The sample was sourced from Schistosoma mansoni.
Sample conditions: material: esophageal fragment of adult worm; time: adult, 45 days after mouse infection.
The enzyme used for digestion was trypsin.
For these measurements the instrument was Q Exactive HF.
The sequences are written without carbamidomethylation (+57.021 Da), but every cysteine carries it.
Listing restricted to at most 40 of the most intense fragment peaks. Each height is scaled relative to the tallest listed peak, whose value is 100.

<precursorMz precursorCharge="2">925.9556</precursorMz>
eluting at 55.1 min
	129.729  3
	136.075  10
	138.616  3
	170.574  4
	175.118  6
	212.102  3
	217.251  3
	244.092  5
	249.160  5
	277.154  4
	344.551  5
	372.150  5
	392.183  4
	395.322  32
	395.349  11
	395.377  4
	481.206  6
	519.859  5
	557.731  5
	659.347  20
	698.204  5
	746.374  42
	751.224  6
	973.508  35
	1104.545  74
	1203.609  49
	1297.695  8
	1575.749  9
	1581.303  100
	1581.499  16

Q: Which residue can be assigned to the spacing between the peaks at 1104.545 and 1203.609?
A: The residue mass of valine (V) is 99.068, which matches the gap of 99.064.

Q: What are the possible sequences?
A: {"LYDQQVMNLSGGELQR": 0.99}

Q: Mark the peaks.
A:
ion	m/z
Imm-Y	136.075
y1+	175.118
DQ internal	244.092
a2+	249.160
b2+	277.154
DQQ internal	372.150
b3+	392.183
y6+	659.347
y7+	746.374
y9+	973.508
y10+	1104.545
y11+	1203.609

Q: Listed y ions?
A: y1, y6, y7, y9, y10 and y11.

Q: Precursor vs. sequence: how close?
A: The calculated m/z equals 925.9569; accordingly, the error equals -1.4 ppm.

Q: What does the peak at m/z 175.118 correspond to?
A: The signal at m/z 175.118 corresponds to y1+, namely the last residue (R), charge 1+.